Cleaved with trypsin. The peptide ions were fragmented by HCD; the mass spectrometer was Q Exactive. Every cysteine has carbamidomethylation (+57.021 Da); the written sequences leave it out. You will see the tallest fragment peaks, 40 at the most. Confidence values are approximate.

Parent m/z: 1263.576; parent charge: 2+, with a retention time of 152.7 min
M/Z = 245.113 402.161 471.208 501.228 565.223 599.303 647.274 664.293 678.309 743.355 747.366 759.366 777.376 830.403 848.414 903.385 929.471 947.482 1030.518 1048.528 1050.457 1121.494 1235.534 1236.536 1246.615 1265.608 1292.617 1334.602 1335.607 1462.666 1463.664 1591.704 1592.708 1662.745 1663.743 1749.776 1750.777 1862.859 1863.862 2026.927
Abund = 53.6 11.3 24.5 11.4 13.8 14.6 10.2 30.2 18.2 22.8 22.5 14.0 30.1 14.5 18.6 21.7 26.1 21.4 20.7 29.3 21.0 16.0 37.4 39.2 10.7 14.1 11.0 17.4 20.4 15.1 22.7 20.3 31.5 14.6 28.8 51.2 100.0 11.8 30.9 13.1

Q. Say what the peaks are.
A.
- y2 +PE, 245.113
- y4 +PE, 471.208
- y5 +K, 599.303
- y7 +GS, 743.355
- y8 +C, 903.385
- y9 +F, 1050.457
- y10 +A, 1121.494
- y11 +N, 1235.534
- y12 +V, 1334.602
- y13 +Q, 1462.666
- y14 +E, 1591.704
- y15 +A, 1662.745
- y16 +S, 1749.776
- y17 +I, 1862.859
- b5, 501.228
- b6 +Y, 664.293
- b7 +I, 777.376
- b6-17, 647.274
- b7-18, 759.366
- int TGDQ, 402.161
- y11+i, 1236.536
- y12+i, 1335.607
- y13+i, 1463.664
- y14+i, 1592.708
- y15+i, 1663.743
- y16+i, 1750.777

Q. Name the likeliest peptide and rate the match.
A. VTGDQYISAEQVNAFCGSKPEPE - confident

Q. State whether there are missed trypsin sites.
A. No.

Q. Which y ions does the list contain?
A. y2, y4, y5, y7, y8, y9, y10, y11, y12, y13, y14, y15, y16 and y17.